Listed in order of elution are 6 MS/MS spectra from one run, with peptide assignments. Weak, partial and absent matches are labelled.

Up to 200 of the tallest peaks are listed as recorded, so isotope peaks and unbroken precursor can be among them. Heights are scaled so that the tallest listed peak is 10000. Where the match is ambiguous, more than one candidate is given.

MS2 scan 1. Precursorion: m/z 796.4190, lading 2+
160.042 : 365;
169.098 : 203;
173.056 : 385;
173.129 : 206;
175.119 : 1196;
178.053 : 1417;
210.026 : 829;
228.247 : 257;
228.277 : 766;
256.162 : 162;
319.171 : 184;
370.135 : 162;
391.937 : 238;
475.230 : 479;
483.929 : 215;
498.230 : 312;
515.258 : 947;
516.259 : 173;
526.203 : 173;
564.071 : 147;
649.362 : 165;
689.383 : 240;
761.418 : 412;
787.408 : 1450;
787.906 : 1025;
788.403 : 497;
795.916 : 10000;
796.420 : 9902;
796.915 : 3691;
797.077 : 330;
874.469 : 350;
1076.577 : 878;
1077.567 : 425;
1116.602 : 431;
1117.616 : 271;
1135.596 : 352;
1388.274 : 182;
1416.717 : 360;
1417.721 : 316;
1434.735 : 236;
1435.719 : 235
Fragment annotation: y1 +R (175.12), y4 +AND (475.23), y9 (1076.58), y13 (1434.74), b5 (515.26), b8 +FVI (874.47), b10 +LE (1116.60), b13 +AND (1416.72), b5-NH3 (498.23), precursor-NH3++ (787.41), precursor++ (795.92), b5 iso1 (516.26), precursor-NH3++ iso1 (787.91), precursor-NH3++ iso2 (788.40), precursor++ iso1 (796.42), precursor++ iso2 (796.92), b13 iso1 (1417.72)
Shortlist:
1. RGVSDFVILEANDR with an M+1 precursor, 85%
2. other, 15%
Monoisotopic mass: 1589.8162 Da
Matched intensity: 79%
Precursor neutral mass: 1590.823 Da (M+1 peak)
Residues whose order the peaks leave open: G2-D5, F6-I8, L9-E10, A11-D13

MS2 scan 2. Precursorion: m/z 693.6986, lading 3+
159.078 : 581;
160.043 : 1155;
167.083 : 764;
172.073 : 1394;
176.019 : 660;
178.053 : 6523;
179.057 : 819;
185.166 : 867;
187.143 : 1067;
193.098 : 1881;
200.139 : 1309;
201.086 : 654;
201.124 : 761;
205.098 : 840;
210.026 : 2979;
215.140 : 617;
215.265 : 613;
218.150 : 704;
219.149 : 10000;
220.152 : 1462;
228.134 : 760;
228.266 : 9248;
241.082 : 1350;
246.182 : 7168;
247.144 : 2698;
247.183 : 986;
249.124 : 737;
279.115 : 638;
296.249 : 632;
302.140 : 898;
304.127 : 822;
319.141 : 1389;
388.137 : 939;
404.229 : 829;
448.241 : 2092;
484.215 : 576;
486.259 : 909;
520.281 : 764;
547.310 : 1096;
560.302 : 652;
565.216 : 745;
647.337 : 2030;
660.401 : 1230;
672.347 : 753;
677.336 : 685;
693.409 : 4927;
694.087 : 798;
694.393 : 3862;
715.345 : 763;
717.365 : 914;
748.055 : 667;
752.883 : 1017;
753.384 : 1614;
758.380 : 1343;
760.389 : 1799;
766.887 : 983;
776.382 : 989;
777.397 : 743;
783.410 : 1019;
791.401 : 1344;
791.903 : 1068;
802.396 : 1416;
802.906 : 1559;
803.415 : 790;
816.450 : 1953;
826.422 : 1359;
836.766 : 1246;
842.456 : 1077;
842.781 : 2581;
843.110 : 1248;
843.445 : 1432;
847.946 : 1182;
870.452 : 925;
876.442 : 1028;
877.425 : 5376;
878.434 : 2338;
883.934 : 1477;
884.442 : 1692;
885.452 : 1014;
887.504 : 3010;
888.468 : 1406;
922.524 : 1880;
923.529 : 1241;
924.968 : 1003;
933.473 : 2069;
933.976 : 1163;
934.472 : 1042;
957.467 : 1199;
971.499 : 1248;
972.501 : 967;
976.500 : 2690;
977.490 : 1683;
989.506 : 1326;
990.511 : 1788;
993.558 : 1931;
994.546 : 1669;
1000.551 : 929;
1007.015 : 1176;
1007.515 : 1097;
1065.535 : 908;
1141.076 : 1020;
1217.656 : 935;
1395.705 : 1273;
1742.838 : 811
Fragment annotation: y2 +AK (218.15), y5 +ENV (560.30), y6 +S (647.34), y7 +E (776.38), y8 +T (877.43), y9 +V (976.50), b2 +AK (200.14), b7 (760.39), b8 +Q (888.47), b9 +T (989.51), y2-NH3 (201.12), y7-H2O (758.38), b8-H2O (870.45), b9-H2O (971.50), b9-H2O++ (486.26), b18-H2O++ (957.47), y8 iso1 (878.43), b9-H2O iso1 (972.50), b9 iso1 (990.51)
Shortlist:
1. AKFQEGVQTLVTESENVAK with an M+1 precursor, 99%
Monoisotopic mass: 2077.0691 Da
Matched intensity: 18%
Precursor neutral mass: 2078.074 Da (M+1 peak)
Residues whose order the peaks leave open: A1-K2, F3-V7, E15-V17, A18-K19

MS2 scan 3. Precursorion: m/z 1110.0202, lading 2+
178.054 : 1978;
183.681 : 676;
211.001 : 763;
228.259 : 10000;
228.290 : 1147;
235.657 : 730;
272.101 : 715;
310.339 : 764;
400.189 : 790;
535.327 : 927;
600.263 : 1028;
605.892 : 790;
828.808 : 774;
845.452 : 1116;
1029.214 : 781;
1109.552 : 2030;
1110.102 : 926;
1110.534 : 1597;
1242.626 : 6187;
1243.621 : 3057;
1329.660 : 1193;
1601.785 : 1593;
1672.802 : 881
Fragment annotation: y4 (535.33), y6 +FY (845.45), y11 (1242.63), y12 +S (1329.66), y15 +GNT (1601.79), y16 +A (1672.80), b4-H2O (400.19), b6-H2O (600.26), y11 iso1 (1243.62)
Shortlist:
1. TSQTEAGNTSPGAGDFYQFLK, 90%
Monoisotopic mass: 2218.0178 Da
Matched intensity: 41%
From protein: STI1 domain-containing protein (LOC112452499, A0A6J1PG25)
Precursor neutral mass: 2218.026 Da
Residues whose order the peaks leave open: T1-E5, G7-T9, P11-D15, F16-Y17, Q18-K21

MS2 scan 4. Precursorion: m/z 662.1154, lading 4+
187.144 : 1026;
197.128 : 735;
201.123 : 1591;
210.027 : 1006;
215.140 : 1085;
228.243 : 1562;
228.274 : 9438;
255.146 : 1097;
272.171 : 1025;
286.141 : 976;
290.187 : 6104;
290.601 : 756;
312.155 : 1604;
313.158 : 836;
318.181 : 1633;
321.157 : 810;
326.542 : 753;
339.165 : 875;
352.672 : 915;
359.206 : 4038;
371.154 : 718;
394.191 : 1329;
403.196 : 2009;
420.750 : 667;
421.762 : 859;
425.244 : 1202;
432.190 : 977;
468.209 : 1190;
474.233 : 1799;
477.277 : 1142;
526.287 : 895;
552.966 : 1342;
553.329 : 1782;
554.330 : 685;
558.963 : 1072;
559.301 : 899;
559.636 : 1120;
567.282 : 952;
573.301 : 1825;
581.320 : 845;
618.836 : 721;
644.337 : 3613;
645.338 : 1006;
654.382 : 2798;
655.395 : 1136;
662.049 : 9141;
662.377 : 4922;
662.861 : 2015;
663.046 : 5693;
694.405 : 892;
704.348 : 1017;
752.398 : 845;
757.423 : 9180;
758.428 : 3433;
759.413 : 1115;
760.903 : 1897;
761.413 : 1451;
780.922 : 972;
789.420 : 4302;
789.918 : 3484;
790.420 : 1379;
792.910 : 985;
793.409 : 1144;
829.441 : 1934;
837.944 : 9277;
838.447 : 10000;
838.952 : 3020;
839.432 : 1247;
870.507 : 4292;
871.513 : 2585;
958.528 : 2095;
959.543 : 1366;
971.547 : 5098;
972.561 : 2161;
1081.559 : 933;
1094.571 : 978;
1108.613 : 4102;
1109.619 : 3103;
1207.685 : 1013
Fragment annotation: y2 +PR (272.17), y3 +S (359.21), y4 +D (474.23), y5 +V (573.30), y6 +A (644.34), y10 (1108.61), y11 +V (1207.69), y14++ +PSE (760.90), y15++ +G (789.42), b2 +(cam)-FI (318.18), b6 (757.42), b7 +L (870.51), b8 +T (971.55), b15++ (837.94), b15+++ (558.96), y2-NH3 (255.15), y14-NH3++ (752.40), b8-H2O++ (477.28), b9-NH3++ (526.29), b15-NH3++ (829.44), a2 (290.19), internal LT-CO (187.14), internal PV (197.13), internal LT (215.14), internal AVD (286.14), internal PVD (312.16), internal PGPS (339.17), internal GPSE (371.15), internal PGPSE (468.21), b15+++ iso1 (559.30), b15+++ iso2 (559.64), y6 iso1 (645.34), b6 iso1 (758.43), y15++ iso1 (789.92), y15++ iso2 (790.42), b15++ iso1 (838.45), b15++ iso2 (838.95), b7 iso1 (871.51), y10 iso1 (1109.62)
Shortlist:
1. (cam)-FIKPVDLTPGPSEVHTILAVDSPR, 70%
2. other, 30%
Precursor neutral mass: 2644.432 Da

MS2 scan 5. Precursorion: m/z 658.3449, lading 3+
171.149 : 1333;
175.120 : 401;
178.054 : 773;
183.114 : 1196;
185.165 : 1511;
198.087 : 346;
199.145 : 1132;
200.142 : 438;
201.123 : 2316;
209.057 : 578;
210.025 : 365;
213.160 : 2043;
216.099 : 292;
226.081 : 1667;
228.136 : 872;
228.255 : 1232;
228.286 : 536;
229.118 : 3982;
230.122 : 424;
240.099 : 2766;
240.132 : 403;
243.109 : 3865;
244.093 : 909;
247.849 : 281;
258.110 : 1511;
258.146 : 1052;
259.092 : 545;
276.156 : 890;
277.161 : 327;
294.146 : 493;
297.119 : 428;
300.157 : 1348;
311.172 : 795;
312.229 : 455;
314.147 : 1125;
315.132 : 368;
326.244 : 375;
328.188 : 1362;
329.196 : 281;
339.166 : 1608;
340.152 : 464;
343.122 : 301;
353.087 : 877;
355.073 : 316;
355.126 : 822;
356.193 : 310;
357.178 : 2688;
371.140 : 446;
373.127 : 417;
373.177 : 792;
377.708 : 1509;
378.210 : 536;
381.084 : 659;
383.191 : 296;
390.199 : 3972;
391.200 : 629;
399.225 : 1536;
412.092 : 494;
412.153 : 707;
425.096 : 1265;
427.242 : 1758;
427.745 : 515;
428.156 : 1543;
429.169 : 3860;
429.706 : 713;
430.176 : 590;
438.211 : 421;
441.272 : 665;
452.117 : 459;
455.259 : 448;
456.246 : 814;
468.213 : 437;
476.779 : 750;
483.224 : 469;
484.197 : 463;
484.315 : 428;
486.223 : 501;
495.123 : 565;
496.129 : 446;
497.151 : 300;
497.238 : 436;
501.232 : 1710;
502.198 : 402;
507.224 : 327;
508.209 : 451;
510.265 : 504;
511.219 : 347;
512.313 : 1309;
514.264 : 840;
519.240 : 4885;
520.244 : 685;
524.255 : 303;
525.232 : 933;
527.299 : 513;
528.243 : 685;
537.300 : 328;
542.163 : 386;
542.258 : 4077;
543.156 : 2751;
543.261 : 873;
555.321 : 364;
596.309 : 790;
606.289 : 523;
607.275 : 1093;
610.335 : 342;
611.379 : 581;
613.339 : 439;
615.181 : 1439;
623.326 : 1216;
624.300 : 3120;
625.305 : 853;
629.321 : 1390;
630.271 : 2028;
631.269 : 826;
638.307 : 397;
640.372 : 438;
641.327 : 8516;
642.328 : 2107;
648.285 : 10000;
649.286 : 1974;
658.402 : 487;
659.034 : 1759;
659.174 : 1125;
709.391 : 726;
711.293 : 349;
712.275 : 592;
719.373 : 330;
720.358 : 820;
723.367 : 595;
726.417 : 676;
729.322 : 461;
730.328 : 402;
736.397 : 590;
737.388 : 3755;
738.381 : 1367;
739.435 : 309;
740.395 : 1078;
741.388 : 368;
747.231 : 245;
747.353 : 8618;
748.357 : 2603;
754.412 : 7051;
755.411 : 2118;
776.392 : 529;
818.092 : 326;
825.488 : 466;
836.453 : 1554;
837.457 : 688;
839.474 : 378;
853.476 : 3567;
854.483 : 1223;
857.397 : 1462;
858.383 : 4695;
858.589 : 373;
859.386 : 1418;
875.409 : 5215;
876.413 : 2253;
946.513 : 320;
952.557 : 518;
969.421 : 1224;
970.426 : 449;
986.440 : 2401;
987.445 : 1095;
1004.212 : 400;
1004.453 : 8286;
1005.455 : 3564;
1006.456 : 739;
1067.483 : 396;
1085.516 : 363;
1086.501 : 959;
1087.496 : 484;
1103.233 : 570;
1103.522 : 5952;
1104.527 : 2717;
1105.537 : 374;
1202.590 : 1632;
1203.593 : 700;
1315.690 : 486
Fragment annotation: y2 +EK (276.16), y3 +N (390.20), y4 +E (519.24), y5 +E (648.29), y6 +V (747.35), y7 +Q (875.41), y7++ (438.21), y8 +E (1004.45), b2 +NQ (243.11), b3 +A (314.15), b4 +D (429.17), b5 +I (542.26), b6 +V (641.33), b7 +L (754.41), b8 +V (853.48), y2-H2O (258.15), y4-H2O (501.23), y5-H2O (630.27), y7-H2O (857.40), y7-NH3 (858.38), y8-H2O (986.44), b2-NH3 (226.08), b3-NH3 (297.12), b5-NH3 (525.23), b6-NH3 (624.30), b7-H2O (736.40), b7-NH3 (737.39), b8-NH3 (836.45), a5 (514.26), a7 (726.42), a8 (825.49), internal IV-CO (185.17), internal DI-CO (201.12), internal IV (213.16), internal EN-CO (216.10), internal QV (228.14), internal DI (229.12), internal EQ-H2O (240.10), internal EN (244.09), internal EQ (258.11), internal EE (259.09), internal ADI (300.16), internal VLV (312.23), internal QAD (315.13), internal IVL (326.24), internal DIV (328.19), internal EQV-H2O (339.17), internal EQV (357.18), internal ADIV (399.23), internal DIVL (441.27), internal EQVE (486.22), internal DI iso1 (230.12), y2 iso1 (277.16), y3 iso1 (391.20), b4 iso1 (430.18), y4 iso1 (520.24), b5 iso1 (543.26), b6-NH3 iso1 (625.31), y5-H2O iso1 (631.27), b6 iso1 (642.33), y5 iso1 (649.29), y6 iso1 (748.36), b7 iso1 (755.41), b8-NH3 iso1 (837.46), b8 iso1 (854.48), y7-NH3 iso1 (859.39), y7 iso1 (876.41), y8-H2O iso1 (987.45), y8 iso1 (1005.46), y8 iso2 (1006.46)
Shortlist:
1. NQADIVLVIEQVEENEK with an M+3 precursor, 99%
Monoisotopic mass: 1969.0004 Da
Matched intensity: 66%
From protein: Apolipophorins (LOC112453878, A0A6J1PMU0)
Precursor neutral mass: 1972.013 Da (M+3 peak)
Residues whose order the peaks leave open: N1-Q2, E16-K17

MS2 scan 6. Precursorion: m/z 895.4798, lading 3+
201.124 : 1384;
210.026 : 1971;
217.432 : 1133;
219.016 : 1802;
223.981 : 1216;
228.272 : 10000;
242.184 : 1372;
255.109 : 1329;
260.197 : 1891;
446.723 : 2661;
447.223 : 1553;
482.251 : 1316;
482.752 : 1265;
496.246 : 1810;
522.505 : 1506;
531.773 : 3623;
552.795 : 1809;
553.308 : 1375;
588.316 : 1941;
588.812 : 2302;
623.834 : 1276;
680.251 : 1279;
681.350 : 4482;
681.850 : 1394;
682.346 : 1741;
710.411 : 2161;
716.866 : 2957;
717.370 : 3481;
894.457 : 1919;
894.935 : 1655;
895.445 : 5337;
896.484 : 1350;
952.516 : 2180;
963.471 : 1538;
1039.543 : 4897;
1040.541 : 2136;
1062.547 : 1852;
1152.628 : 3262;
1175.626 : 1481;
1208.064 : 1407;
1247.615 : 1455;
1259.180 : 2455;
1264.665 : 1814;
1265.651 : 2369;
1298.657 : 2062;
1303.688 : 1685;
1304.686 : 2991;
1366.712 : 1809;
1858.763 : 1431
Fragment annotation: y2 +LK (260.20), y6 (710.41), y8 +NQ (952.52), y9 +S (1039.54), y10 +L (1152.63), b9 (963.47), b10 +V (1062.55), b10++ (531.77), b11 +I (1175.63), b11++ (588.32), b12++ +A (623.83), b14++ +AD (716.87), b11++ iso1 (588.81), b14++ iso1 (717.37), y9 iso1 (1040.54)
Shortlist:
1. APPAQDVHFVIAADVLSNQSYTVLK with an M+1 precursor, 90%
Monoisotopic mass: 2682.4017 Da
Matched intensity: 34%
From protein: Fatty acid synthase (LOC112456262, A0A6J1PYK4)
Precursor neutral mass: 2683.418 Da (M+1 peak)
Residues whose order the peaks leave open: A1-F9, A13-D14, N18-Q19, S20-V23, L24-K25

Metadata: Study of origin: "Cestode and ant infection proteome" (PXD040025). Biological source: Temnothorax nylanderi. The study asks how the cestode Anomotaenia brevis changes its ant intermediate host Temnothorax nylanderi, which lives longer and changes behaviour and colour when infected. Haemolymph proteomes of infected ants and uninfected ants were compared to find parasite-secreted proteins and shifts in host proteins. Haemolymph in ammonium bicarbonate, reduced (DTT), alkylated (iodoacetamide), LysC/trypsin digested, C18 StageTip; nanoLC 50 cm C18, 90 min gradient, Orbitrap Exploris 480 Top20 DDA with HCD. Protease for the digest: trypsin. Fragmentation: HCD.